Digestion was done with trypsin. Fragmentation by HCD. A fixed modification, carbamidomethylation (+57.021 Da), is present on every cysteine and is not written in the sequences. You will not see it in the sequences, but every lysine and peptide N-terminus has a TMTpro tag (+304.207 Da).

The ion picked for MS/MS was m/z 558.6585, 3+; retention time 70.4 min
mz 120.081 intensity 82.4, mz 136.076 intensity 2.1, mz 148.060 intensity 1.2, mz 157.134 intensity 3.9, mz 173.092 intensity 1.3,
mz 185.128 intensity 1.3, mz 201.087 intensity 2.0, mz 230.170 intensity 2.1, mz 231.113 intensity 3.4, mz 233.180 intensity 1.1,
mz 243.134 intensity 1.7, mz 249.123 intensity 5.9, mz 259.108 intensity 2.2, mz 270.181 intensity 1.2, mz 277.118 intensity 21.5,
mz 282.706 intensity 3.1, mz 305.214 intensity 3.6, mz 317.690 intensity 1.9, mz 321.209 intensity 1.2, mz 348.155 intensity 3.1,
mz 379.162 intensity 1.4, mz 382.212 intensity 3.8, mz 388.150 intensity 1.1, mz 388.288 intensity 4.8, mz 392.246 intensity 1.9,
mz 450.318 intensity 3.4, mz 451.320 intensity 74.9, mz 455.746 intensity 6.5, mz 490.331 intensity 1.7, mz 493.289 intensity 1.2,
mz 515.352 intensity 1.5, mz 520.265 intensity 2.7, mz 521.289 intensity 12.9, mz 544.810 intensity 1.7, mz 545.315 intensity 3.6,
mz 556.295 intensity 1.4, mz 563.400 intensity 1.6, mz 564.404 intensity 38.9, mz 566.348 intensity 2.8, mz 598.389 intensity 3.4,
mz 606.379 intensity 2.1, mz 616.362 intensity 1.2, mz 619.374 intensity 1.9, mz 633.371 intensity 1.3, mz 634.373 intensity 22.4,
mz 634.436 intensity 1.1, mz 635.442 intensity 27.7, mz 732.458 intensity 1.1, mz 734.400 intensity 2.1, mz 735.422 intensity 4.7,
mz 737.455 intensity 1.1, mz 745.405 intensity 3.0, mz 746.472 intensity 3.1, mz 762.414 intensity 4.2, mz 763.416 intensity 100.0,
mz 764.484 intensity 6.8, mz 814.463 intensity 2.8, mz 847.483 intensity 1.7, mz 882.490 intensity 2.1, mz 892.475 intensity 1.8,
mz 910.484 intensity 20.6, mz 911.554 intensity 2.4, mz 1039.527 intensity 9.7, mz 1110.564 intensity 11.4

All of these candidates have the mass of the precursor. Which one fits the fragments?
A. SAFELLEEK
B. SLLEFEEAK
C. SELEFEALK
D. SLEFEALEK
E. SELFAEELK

The peptide is SELEFEALK (C).

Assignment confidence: 0.99
Fragment matches: 120.081 is imm. F, 157.134 is internal AL-28, 173.092 is internal EA-28, 185.128 is internal AL, 201.087 is internal EA, 243.134 is internal EL, 249.123 is internal EF-28, 259.108 is internal EF-18, 277.118 is internal EF, 282.706 is y2(2+), 305.214 is whole tag, 348.155 is internal FEA, 392.246 is b1, 451.320 is y1, 493.289 is a2, 521.289 is b2, 564.404 is y2, 606.379 is a3, 616.362 is b3-18, 634.373 is b3, 635.442 is y3, 735.422 is a4, 745.405 is b4-18, 746.472 is y4-18, 763.416 is b4, 764.484 is y4, 882.490 is a5, 892.475 is b5-18, 910.484 is b5, 911.554 is y5, 1039.527 is b6, 1110.564 is b7